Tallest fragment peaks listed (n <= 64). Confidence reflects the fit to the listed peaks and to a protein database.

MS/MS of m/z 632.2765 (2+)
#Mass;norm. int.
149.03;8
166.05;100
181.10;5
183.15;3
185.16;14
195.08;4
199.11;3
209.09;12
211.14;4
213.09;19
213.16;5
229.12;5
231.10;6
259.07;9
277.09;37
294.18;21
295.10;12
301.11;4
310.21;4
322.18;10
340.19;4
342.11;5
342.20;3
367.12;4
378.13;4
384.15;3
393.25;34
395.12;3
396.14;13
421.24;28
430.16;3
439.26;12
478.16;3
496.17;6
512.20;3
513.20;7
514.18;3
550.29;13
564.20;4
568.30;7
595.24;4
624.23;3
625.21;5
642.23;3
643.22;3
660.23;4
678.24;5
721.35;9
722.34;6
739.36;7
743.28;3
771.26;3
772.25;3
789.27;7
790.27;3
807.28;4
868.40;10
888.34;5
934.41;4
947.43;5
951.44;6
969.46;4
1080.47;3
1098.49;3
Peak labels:
* 166.05 = y1
* 295.10 = y2
* 396.14 = y3
* 340.19 = b3
* 439.26 = b4
* 568.30 = b5
* 739.36 = b7
* 868.40 = b8
* 1098.49 = b10
* 231.10 = y2-CH4SO
* 277.09 = y2-H2O
* 378.13 = y3-H2O
* 564.20 = y5-H2O
* 678.24 = y6-H2O
* 807.28 = y7-H2O
* 209.09 = b2-H2O
* 322.18 = b3-H2O
* 421.24 = b4-H2O
* 550.29 = b5-H2O
* 721.35 = b7-H2O
* 722.34 = b7-NH3
* 951.44 = b9-H2O
* 199.11 = a2
* 183.15 = int. PI-CO
* 185.16 = int. IV-CO
* 211.14 = int. PI
* 213.16 = int. IV
* 229.12 = int. VE
* 301.11 = int. ENG
* 310.21 = int. PIV
* 342.20 = int. IVE
* 430.16 = int. ENGE
Sequence: EPIVENGETEM[Oxidation]
Confidence: firm, 99%
Chemical formula: C51H82N12O23S | Theoretical neutral mass: 1262.5336 Da | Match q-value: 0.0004 | Observed mass: 1262.538 Da

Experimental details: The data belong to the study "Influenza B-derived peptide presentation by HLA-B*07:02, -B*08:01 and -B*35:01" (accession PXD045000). Biological source: Homo sapiens. The sample: strain: C1R.B*35:01; material: B-lymphoblastoid cells; genotype: transfected with HLA-B*35:01; treatment: uninfected; extract: HLA class I peptides immunopurified with W6/32 antibody; fraction: pool 2. Data were acquired on peptides that had not been treated with a protease. The peptides were measured on Q Exactive.